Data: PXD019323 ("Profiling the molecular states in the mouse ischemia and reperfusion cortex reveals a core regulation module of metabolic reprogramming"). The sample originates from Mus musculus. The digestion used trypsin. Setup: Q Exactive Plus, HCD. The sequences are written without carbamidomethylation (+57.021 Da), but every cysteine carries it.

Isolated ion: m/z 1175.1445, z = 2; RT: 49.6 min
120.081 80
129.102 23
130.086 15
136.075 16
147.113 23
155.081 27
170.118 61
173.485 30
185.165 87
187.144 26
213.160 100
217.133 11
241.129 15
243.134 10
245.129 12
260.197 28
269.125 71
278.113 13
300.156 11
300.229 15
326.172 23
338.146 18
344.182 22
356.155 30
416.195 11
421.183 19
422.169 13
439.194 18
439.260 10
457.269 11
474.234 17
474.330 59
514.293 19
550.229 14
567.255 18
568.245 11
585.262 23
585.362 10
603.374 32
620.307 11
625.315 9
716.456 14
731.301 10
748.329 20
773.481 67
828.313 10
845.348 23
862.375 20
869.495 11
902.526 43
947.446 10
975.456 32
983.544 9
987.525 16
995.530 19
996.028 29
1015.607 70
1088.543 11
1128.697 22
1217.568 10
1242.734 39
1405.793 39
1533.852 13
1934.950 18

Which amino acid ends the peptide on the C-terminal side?
Lysine, written K.

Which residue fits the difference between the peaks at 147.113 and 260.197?
Gap: 113.084 | Match: leucine or isoleucine (L/I) | Residue mass: 113.084

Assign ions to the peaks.
120.081 is Imm-F, 129.102 is y1-H2O, 130.086 is y1-NH3, 136.075 is Imm-Y, 147.113 is y1, 155.081 is int PG, 185.165 is a2, 213.160 is b2, 217.133 is int FP-CO, 243.134 is int LE, 245.129 is int FP, 260.197 is y2, 269.125 is int PGN, 278.113 is int YN, 300.156 is int LEG, 326.172 is int EK[+86.0368]-H2O, 344.182 is int EK[+86.0368], 356.155 is int PGNS, 416.195 is int FPGN, 439.260 is int LEK[+86.0368]-H2O, 457.269 is int LEK[+86.0368], 474.330 is y3, 585.262 is int PGNSTQ, 585.362 is y4-H2O, 603.374 is y4, 716.456 is y5, 773.481 is y6, 902.526 is y7, 995.530 is y17²⁺, 996.028 is y17²⁺ iso1, 1015.607 is y8, 1128.697 is y9, 1242.734 is y10, 1405.793 is y11, 1533.852 is y12

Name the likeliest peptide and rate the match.
- VLFPGNSTQYNILEGLEK[+86.0368]LK	90%

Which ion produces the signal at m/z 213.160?
It is b2 at m/z 213.160: the first 2 residues (VL), charge 1+.